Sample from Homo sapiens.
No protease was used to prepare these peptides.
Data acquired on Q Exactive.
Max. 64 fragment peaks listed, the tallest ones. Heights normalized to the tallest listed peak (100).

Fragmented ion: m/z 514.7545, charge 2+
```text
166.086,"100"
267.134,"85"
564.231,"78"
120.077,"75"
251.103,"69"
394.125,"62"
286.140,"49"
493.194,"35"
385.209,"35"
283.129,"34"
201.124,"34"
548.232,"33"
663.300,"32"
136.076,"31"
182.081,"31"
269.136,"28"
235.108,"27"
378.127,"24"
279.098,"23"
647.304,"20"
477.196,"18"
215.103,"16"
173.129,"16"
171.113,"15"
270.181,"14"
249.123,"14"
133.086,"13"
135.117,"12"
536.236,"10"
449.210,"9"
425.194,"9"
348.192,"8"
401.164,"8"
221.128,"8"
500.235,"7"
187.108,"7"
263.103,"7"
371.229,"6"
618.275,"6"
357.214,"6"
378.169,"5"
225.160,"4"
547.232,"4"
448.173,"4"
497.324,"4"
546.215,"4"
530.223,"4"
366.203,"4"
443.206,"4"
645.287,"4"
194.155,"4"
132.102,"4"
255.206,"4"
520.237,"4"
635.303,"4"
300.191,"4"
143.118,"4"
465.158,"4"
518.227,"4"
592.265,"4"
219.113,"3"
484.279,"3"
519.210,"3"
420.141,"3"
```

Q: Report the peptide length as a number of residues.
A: 9 residues.

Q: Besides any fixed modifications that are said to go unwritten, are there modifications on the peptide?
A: Modifications to report: none.

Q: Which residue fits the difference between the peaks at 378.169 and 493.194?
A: The gap is 115.025, which matches aspartate (D), residue mass 115.027.

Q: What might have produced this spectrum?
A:
#1 TFEDVAVTF, high, 99%

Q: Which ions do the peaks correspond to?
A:
y1 166.086
y2 267.134
int. DVA 286.140
b4 493.194
int. DVAV 385.209
b6 663.300
int. VAV 270.181
b2 249.123
y3-H2O 348.192
a2 221.128
int. VAVT 371.229
b3 378.169
y3 366.203
b6-H2O 645.287
a6 635.303
b5 592.265